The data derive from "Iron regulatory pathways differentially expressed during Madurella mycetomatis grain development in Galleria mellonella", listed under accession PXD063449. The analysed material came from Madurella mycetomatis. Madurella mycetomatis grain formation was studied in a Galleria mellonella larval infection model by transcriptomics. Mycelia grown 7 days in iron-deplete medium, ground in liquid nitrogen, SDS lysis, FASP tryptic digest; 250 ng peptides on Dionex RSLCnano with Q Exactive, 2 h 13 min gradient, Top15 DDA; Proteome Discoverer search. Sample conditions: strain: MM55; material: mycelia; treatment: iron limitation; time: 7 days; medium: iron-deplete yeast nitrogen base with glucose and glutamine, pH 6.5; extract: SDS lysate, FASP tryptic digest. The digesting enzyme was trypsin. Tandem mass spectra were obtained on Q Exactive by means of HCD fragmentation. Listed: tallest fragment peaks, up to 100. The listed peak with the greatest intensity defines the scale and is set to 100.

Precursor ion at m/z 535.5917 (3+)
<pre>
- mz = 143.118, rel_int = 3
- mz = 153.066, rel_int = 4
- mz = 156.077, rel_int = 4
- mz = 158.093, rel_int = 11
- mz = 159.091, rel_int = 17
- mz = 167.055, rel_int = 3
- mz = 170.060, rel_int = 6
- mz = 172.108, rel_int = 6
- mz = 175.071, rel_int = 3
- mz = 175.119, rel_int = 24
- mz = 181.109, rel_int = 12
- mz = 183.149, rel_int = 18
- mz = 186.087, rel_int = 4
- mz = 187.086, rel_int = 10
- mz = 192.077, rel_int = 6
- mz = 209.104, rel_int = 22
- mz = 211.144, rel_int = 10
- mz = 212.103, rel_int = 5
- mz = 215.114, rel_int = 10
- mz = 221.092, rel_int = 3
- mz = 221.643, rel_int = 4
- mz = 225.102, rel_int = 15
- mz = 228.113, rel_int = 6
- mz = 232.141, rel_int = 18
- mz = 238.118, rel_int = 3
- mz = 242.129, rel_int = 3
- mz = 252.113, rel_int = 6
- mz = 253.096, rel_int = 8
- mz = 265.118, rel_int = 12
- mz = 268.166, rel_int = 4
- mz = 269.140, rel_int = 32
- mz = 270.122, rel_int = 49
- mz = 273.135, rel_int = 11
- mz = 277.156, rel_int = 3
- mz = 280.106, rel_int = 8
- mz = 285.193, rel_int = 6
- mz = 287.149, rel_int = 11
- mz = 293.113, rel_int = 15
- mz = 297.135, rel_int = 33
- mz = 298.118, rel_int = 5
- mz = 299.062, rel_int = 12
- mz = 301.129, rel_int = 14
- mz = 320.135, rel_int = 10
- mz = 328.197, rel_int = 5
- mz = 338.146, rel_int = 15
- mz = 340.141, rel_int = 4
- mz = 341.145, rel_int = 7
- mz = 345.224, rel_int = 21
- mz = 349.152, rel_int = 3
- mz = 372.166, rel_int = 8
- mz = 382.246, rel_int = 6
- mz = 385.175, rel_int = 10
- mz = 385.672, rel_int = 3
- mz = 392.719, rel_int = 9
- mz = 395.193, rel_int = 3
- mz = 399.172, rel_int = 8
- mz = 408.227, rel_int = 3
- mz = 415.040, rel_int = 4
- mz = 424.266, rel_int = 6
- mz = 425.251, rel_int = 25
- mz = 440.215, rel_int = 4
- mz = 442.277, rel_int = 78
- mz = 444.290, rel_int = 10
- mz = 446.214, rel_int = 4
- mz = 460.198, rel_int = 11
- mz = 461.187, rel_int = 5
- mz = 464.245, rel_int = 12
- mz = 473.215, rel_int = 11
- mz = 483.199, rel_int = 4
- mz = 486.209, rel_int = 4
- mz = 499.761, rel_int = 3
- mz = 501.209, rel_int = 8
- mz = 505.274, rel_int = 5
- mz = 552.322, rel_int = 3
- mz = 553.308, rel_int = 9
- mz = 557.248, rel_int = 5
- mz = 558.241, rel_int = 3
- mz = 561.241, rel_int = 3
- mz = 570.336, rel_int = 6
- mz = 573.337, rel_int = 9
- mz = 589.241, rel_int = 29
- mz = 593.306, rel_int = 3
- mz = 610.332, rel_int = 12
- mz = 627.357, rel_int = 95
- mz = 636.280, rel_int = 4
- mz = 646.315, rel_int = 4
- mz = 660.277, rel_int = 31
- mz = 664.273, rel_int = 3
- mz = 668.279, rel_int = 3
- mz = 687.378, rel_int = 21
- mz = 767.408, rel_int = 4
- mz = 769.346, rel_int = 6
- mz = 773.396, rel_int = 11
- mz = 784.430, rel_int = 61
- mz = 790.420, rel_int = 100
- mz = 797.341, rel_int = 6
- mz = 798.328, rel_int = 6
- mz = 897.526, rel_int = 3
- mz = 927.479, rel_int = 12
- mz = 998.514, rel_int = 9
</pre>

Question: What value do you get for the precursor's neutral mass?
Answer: 1603.753 Da [(m/z − 1.00728) × 3].

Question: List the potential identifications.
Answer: QWYEAHYGQPLGR
Assignment confidence: 99%

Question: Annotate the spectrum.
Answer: y1-NH3 158.093, Imm-W 159.091, y1 175.119, internal AH-CO 181.109, internal PL-CO 183.149, internal GQ 186.087, internal AH 209.104, internal PL 211.144, y2-NH3 215.114, internal YG 221.092, y4 2+ 221.643, y2 232.141, internal YE-CO 265.118, internal PLG 268.166, internal HY-CO 273.135, y5-NH3 2+ 277.156, a2 287.149, internal YE 293.113, b2-H2O 297.135, b2-NH3 298.118, internal HY 301.129, internal EAH-H2O 320.135, y3-NH3 328.197, internal EAH 338.146, y3 345.224, internal YGQ 349.152, internal AHY 372.166, b6-H2O 2+ 399.172, y4-H2O 424.266, y4-NH3 425.251, y4 442.277, b3-H2O 460.198, y8 2+ 464.245, internal HYGQ 486.209, y9 2+ 499.761, internal YEAH 501.209, y5-NH3 553.308, y5 570.336, b4-H2O 589.241, y6-NH3 610.332, y6 627.357, b5-H2O 660.277, y7-NH3 773.396, y7 790.420, b6-H2O 797.341, b6-NH3 798.328, y8 927.479, y9 998.514
Apparently also in the isolation window: SSLPNEVLGR, 2+, precursor 536.29. Ions: b2 175.071, y4 444.290, y5 573.337, y6 687.378, y7 784.430